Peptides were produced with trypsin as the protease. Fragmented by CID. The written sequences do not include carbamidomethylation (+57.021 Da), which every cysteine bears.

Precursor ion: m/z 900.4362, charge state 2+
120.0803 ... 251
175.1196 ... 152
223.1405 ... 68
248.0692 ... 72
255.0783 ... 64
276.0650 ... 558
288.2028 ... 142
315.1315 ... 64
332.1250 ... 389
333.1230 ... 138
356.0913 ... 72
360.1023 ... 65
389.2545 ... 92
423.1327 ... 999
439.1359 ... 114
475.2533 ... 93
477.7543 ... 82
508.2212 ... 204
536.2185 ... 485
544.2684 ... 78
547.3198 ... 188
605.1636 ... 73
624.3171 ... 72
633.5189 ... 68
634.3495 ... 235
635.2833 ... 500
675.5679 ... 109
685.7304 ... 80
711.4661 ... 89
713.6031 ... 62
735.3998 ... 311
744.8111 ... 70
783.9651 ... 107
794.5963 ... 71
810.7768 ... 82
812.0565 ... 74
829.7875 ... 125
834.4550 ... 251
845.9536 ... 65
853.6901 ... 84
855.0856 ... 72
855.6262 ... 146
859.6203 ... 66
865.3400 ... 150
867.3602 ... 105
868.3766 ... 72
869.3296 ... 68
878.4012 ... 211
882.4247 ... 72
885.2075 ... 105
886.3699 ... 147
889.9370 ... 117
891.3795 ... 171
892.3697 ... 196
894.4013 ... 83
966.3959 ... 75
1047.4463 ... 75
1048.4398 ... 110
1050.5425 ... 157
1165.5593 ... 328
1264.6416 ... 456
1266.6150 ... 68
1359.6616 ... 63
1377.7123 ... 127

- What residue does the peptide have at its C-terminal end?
  R = arginine.

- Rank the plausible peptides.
  DCFIVDDTVTSGTTLR, 0.99

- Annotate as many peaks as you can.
  423.1327 [b3], 276.0650 [b2], 635.2833 [b5], 536.2185 [b4], 1264.6416 [y12], 1165.5593 [y11], 735.3998 [y7], 120.0803 [immonium F], 834.4550 [y8], 634.3495 [y6], 508.2212 [a4], 547.3198 [y5], 1050.5425 [y10], 175.1196 [y1], 865.3400 [b7], 288.2028 [y2], 1377.7123 [y13], 475.2533 [int FIVD], 389.2545 [y3], 1047.4463 [b9-H2O], 966.3959 [b8], 248.0692 [a2], 624.3171 [y12-NH3 2+]

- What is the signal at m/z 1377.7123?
  m/z 1377.7123 is identified as y13, representing the last 13 residues (IVDDTVTSGTTLR), charge 1+.

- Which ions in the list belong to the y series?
  y1, y2, y3, y5, y6, y7, y8, y10, y11, y12 and y13.

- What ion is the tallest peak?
  What appears at m/z 423.1327 is b3, namely the first 3 residues (DCF), charge 1+.